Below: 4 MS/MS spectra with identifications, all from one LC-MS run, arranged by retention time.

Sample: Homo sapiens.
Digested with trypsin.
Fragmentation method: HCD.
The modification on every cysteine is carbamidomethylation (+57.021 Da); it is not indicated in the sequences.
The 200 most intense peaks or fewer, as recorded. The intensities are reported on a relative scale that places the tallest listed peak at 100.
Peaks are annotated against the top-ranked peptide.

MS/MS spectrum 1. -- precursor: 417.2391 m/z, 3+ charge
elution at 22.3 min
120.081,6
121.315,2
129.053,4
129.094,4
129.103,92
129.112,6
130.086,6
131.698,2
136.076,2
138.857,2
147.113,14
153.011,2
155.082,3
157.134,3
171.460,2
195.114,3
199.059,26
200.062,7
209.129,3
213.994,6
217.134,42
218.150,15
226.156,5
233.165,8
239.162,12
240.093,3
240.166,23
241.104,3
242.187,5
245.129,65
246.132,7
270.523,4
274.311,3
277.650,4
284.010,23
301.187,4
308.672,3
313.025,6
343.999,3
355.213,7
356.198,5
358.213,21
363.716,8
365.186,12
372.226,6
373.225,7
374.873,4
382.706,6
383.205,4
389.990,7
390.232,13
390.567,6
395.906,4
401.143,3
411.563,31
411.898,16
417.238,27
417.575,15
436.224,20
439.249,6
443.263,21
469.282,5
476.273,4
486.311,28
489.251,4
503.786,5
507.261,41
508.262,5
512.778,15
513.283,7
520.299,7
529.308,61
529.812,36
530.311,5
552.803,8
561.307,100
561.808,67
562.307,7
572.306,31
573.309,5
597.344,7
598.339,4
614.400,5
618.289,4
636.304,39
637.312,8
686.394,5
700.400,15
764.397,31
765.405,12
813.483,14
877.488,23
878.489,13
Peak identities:
ion	m/z
Imm-F	120.081
y1-18	129.103
y1-17	130.086
y1	147.113
b2-17	209.129
internal PF-28	217.134
y2	218.150
b2	226.156
internal IK	242.187
internal PF	245.129
internal PF M+1	246.132
y3-64	301.187
b3-18	355.213
b3-17	356.198
internal PFI	358.213
b6-17^2+	363.716
y3	365.186
b6^2+	372.226
b3	373.225
y7^2+	382.706
y7^2+ M+1	383.205
p-64^3+	395.906
p-17^3+	411.563
p-17^3+ M+1	411.898
p^3+	417.238
p^3+ M+1	417.575
y4	436.224
y8^2+	439.249
b8^2+	443.263
b4-17	469.282
b4	486.311
y5	507.261
y5 M+1	508.262
y9^2+	512.778
y9^2+ M+1	513.283
y10-64^2+	529.308
y10-64^2+ M+1	529.812
y10-64^2+ M+2	530.311
y10-17^2+	552.803
y10^2+	561.307
y10^2+ M+1	561.808
y10^2+ M+2	562.307
y6-64	572.306
y6-64 M+1	573.309
b5	614.400
y6-18	618.289
y6	636.304
y6 M+1	637.312
internal PFIKEA	686.394
y7-64	700.400
y7	764.397
y7 M+1	765.405
y8-64	813.483
y8	877.488
y8 M+1	878.489
Best match: KPFIKEAAM[+15.9949]AK (prob. 0.99)

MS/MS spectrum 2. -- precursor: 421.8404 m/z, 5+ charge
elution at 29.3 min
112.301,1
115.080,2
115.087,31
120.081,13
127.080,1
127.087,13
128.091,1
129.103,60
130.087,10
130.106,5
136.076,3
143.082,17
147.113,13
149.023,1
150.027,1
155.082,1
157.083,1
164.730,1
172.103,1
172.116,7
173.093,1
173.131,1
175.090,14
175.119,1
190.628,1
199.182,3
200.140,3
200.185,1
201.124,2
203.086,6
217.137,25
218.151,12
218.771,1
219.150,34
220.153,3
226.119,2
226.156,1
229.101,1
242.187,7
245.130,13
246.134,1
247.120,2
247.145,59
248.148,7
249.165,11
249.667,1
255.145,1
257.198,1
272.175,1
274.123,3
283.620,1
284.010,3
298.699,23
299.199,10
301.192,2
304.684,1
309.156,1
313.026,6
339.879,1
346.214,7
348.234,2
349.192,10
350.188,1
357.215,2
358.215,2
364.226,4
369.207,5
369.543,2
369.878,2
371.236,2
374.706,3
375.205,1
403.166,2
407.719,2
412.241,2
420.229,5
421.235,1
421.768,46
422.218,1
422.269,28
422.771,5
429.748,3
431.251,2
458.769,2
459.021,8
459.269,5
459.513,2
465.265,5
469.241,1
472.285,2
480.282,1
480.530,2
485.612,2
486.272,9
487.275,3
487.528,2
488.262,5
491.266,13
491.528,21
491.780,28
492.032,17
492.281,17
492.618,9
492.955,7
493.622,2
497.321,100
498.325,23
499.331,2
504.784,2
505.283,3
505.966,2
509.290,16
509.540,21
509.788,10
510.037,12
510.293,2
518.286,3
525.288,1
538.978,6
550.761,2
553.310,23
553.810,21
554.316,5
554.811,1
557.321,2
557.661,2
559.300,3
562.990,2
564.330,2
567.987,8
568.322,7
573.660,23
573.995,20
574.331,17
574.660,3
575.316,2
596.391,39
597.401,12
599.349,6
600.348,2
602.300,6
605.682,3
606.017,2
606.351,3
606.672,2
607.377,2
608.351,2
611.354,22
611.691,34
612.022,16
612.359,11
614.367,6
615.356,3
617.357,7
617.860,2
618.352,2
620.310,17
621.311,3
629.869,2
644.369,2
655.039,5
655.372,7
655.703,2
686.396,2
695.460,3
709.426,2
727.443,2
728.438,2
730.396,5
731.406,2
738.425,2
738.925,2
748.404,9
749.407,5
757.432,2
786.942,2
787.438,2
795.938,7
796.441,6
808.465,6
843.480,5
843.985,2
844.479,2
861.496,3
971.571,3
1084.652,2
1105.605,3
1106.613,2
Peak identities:
ion	m/z
a2	115.087
Imm-F	120.081
y1-18	129.103
y1-17	130.087
y1-18 M+1	130.106
b2	143.082
y1	147.113
y2-18	200.140
y2-17	201.124
y2	218.151
b3	274.123
y3	349.192
internal LKD	357.215
internal PFI	358.215
y10^3+	369.207
y10^3+ M+1	369.543
y10^3+ M+2	369.878
y7^2+	374.706
y7^2+ M+1	375.205
internal EAAM	403.166
y4	420.229
y4 M+1	421.235
y8^2+	431.251
internal KDNK	486.272
internal KDNK M+1	487.275
y5	491.266
b9-18^2+	491.780
b9-18^2+ M+1	492.281
y9^2+	504.784
b14^3+	538.978
y10^2+	553.310
y10^2+ M+1	553.810
y10^2+ M+2	554.316
y15^3+	573.660
y15^3+ M+1	573.995
y15^3+ M+2	574.331
y15^3+ M+3	574.660
y6-18	602.300
y11-18^2+	608.351
y16^3+	611.354
y16^3+ M+1	611.691
y16^3+ M+2	612.022
y16^3+ M+3	612.359
internal PFIKE	615.356
y11^2+	617.357
y11^2+ M+1	617.860
y6	620.310
y6 M+1	621.311
y17^3+	655.039
y17^3+ M+1	655.372
y17^3+ M+2	655.703
y7-18	730.396
y13^2+	738.425
y13^2+ M+1	738.925
y7	748.404
y7 M+1	749.407
y14-18^2+	786.942
y14-18^2+ M+1	787.438
y14^2+	795.938
y14^2+ M+1	796.441
b15^2+	843.480
b15^2+ M+1	843.985
b15^2+ M+2	844.479
y8	861.496
y10	1105.605
y10 M+1	1106.613
Best match: AAMLKDNKKPFIKEAAMAK (prob. 0.99)

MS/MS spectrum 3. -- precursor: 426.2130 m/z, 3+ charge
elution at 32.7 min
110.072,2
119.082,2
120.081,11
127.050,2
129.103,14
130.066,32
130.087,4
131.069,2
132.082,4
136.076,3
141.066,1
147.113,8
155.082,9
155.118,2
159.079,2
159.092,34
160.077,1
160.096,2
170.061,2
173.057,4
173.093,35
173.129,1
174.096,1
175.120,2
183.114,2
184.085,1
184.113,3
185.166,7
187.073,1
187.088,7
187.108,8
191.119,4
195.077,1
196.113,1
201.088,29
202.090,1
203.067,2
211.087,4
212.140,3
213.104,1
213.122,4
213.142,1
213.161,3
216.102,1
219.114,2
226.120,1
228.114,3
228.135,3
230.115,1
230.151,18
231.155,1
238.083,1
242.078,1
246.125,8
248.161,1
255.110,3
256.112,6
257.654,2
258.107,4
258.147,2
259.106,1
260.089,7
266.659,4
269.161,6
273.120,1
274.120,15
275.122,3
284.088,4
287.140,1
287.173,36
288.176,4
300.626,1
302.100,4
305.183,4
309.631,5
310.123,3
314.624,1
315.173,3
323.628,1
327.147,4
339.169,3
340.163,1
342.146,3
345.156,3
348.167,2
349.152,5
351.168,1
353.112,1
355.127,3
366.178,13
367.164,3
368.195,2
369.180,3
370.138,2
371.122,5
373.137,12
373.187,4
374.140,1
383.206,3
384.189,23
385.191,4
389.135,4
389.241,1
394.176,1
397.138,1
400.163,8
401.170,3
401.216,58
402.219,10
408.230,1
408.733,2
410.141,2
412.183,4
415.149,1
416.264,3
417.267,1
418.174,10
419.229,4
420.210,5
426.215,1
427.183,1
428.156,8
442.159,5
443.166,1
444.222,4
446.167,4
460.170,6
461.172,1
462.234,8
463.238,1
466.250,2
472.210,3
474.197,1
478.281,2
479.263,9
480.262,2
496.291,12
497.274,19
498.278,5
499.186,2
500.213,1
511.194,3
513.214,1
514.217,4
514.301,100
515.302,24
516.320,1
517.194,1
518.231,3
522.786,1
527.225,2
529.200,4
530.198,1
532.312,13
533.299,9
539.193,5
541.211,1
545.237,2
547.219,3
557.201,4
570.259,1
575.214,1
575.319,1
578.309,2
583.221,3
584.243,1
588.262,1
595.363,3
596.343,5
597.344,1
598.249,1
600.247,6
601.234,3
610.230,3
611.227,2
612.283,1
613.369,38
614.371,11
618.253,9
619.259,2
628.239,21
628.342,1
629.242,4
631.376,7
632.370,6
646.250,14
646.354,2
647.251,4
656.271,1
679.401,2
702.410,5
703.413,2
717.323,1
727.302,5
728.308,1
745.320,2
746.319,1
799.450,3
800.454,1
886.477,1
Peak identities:
ion	m/z
y1-18	129.103
y1-17	130.087
internal GT-18	141.066
y1	147.113
internal GT	159.079
Imm-W	159.092
Imm-W M+1	160.096
internal GD	173.057
a2	173.093
a2 M+1	174.096
internal VL-28	185.166
internal EG	187.073
b2	201.088
b2 M+1	202.090
internal DS	203.067
internal VL	213.161
internal LN	228.135
a3	230.115
y2-18	230.151
y2-18 M+1	231.155
internal GDS-18	242.078
internal SW-28	246.125
y2	248.161
internal NGT-18	255.110
y5-18^2+	257.654
b3	258.107
y5-17^2+	258.147
internal GDS	260.089
y5^2+	266.659
internal NGT	273.120
internal SW	274.120
internal SW M+1	275.122
internal EGD-18	284.088
y3-18	287.173
y3-18 M+1	288.176
internal EGD	302.100
y3	305.183
b4-18	355.127
b4	373.137
internal SWV	373.187
b4 M+1	374.140
y4-18	401.216
y4-18 M+1	402.219
y4	419.229
p-18^3+	420.210
p^3+	426.215
b5-18	442.159
b5-18 M+1	443.166
internal GDSW	446.167
b5	460.170
b5 M+1	461.172
y5-18	514.301
y5-18 M+1	515.302
y5	532.312
y6-18	613.369
y6-18 M+1	614.371
a6	618.253
a6 M+1	619.259
b6-18	628.239
b6-18 M+1	629.242
y6	631.376
b6	646.250
b6 M+1	647.251
a7	717.323
b7-18	727.302
b7-18 M+1	728.308
b7	745.320
b7 M+1	746.319
y7-18	799.450
y7-18 M+1	800.454
y8-18	886.477
Best match: AEGDSWVLNGTK (prob. 0.99)

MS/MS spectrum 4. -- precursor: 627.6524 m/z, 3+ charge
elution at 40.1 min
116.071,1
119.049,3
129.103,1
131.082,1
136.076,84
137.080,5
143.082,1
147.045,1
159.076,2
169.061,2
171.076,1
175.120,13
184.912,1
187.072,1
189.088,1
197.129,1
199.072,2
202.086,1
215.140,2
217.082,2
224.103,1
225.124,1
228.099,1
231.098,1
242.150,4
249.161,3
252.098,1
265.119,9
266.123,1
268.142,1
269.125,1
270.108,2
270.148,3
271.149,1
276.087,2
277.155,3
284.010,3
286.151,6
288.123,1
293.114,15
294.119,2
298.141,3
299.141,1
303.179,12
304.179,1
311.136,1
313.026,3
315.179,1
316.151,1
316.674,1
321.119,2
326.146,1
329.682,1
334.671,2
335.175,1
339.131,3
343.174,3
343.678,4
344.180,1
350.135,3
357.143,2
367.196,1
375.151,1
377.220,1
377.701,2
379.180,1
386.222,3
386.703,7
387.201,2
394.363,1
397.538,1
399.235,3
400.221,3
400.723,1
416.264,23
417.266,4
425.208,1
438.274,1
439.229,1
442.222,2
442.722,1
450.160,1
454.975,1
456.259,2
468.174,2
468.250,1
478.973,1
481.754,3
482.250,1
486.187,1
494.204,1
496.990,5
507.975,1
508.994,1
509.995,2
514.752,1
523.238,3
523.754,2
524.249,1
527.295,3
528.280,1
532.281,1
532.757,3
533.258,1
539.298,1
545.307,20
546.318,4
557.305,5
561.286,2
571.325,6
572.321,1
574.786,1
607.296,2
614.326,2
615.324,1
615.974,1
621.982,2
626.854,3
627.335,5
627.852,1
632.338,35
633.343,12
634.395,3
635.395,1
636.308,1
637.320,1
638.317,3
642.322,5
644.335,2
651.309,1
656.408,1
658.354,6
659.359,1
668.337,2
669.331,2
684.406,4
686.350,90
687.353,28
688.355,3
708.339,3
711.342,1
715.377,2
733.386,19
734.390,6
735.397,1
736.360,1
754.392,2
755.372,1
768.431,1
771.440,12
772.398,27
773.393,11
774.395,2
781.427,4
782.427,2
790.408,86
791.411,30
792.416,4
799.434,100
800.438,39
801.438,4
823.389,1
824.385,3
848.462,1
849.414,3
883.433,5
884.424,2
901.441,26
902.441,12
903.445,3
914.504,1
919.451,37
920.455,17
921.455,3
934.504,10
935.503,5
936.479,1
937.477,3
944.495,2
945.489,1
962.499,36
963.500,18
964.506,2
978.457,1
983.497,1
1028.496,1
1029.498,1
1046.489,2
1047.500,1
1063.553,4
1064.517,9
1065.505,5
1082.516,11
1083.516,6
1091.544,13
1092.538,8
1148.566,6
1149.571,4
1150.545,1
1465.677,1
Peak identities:
ion	m/z
Imm-Y	136.076
Imm-Y M+1	137.080
a2	159.076
b2-18	169.061
internal TS-18	171.076
y1	175.120
b2	187.072
internal TS	189.088
internal IT-18	197.129
internal SE-18	199.072
internal IT	215.140
internal SE	217.082
internal TE	231.098
internal IQ	242.150
internal IY-28	249.161
internal YE-28	265.119
internal YE-28 M+1	266.123
internal EGT-18	270.108
b5-18^2+	270.148
internal IY	277.155
y2-17	286.151
internal EGT	288.123
internal YE	293.114
internal YE M+1	294.119
y2	303.179
y2 M+1	304.179
a3	315.179
y5^2+	316.674
b3-17	326.146
b6-18^2+	334.671
b6-18^2+ M+1	335.175
b3	343.174
b6^2+	343.678
internal ITE	344.180
internal YEG	350.135
y6^2+	367.196
internal EGTS	375.151
y7-18^2+	386.703
y7-18^2+ M+1	387.201
y3-17	399.235
b7^2+	400.221
b7^2+ M+1	400.723
y3	416.264
y3 M+1	417.266
b4-17	439.229
b4	456.259
b8^2+	481.754
y4-18	527.295
y4-17	528.280
y9-18^2+	532.757
y9-18^2+ M+1	533.258
b5-18	539.298
y4	545.307
b5	557.305
b10^2+	574.786
y5-18	614.326
y5-18 M+1	615.324
p-17^3+	621.982
y5	632.338
y5 M+1	633.343
a6	658.354
a6 M+1	659.359
b6-18	668.337
b6	686.350
b6 M+1	687.353
b6 M+2	688.355
y6-18	715.377
y6	733.386
y6 M+1	734.390
y6 M+2	735.397
a7	771.440
y7-18	772.398
b7-18	781.427
b7-18 M+1	782.427
y7	790.408
y7 M+1	791.411
y7 M+2	792.416
b7	799.434
b7 M+1	800.438
b7 M+2	801.438
y8-18	901.441
y8-18 M+1	902.441
y8-18 M+2	903.445
y8	919.451
y8 M+1	920.455
y8 M+2	921.455
a8	934.504
a8 M+1	935.503
b8-18	944.495
b8	962.499
b8 M+1	963.500
b8 M+2	964.506
a9	1063.553
y9	1082.516
y9 M+1	1083.516
b9	1091.544
b9 M+1	1092.538
b10	1148.566
b10 M+1	1149.571
b13	1465.677
Best match: DARITEIYEGTSEIQR (prob. 0.99)